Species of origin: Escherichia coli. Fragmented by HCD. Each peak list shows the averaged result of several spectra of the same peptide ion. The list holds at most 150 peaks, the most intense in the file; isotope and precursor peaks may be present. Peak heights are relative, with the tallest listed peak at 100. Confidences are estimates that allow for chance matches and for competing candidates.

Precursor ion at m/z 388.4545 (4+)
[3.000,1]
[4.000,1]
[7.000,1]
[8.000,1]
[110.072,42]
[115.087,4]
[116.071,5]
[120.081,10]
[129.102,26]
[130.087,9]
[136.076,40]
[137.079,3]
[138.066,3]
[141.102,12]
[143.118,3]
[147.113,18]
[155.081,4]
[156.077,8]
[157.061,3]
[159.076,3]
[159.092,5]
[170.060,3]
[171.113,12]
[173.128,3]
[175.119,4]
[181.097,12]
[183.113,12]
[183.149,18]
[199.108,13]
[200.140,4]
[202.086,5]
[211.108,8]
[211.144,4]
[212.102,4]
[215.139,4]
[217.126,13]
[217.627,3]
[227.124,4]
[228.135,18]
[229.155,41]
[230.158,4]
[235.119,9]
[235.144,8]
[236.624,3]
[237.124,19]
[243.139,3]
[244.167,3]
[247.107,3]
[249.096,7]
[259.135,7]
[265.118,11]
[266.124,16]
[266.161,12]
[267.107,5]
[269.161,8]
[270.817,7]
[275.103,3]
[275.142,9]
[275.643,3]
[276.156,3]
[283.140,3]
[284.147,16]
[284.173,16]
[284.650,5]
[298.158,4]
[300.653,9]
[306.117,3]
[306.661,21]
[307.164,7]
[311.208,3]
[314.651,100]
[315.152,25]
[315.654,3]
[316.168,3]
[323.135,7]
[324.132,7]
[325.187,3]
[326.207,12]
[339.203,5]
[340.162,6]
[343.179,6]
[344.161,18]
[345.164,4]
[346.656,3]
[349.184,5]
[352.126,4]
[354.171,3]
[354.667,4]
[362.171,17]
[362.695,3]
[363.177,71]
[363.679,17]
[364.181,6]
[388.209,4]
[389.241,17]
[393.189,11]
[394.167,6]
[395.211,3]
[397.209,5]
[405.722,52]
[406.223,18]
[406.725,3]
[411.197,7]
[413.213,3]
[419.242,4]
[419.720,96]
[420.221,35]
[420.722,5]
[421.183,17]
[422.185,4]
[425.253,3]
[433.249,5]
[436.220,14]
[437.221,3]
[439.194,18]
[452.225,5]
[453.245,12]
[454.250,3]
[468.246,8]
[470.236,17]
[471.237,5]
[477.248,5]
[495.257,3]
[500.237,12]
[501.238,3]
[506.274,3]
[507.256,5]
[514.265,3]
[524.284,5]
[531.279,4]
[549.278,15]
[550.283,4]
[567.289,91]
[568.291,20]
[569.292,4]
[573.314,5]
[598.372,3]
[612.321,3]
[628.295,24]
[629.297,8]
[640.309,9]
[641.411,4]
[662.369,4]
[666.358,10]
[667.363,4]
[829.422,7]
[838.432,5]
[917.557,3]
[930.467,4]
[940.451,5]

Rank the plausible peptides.
- INPAGAPTYVPGEHK	99%

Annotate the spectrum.
567.289: y5, 110.072: imm(H), 136.076: imm(Y), 129.102: y1-H2O, 568.291: y5 iso1, 228.135: b2, 147.113: y1, 344.161: int PTY-H2O, 421.183: int PGEH, 470.236: y4, 362.171: int PTY, 284.147: y5^2+, 284.173: y2, 549.278: y5-H2O, 436.220: b5-NH3, 453.245: b5, 266.161: y2-H2O, 666.358: y6, 130.087: y1-NH3, 275.142: y5-H2O^2+, 211.108: b2-NH3, 829.422: y7, 324.132: int GEH, 343.179: y9^3+, 340.162: int NPAG, 524.284: b6, 284.650: y5^2+ iso1, 507.256: b6-NH3, 471.237: y4 iso1, 452.225: y4-H2O, 930.467: y8, 345.164: int PTY-H2O iso1, 200.140: a2, 550.283: y5-H2O iso1, 422.185: int PGEH iso1, 569.292: y5 iso2, 667.363: y6 iso1, 454.250: b5 iso1, 413.213: y3, 437.221: b5-NH3 iso1, 137.079: imm(Y) iso1, 514.265: y9^2+, 495.257: int PAGAPT, 425.253: a5, 306.117: int GEH-H2O, 283.140: int NPA, 506.274: b6-H2O, 275.643: y5-H2O^2+ iso1, 325.187: b3

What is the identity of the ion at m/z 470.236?
The peak at m/z 470.236 is the ion y4, which here means the last 4 residues (GEHK), charge 1+.

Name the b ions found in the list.
b2, b3, b5 and b6.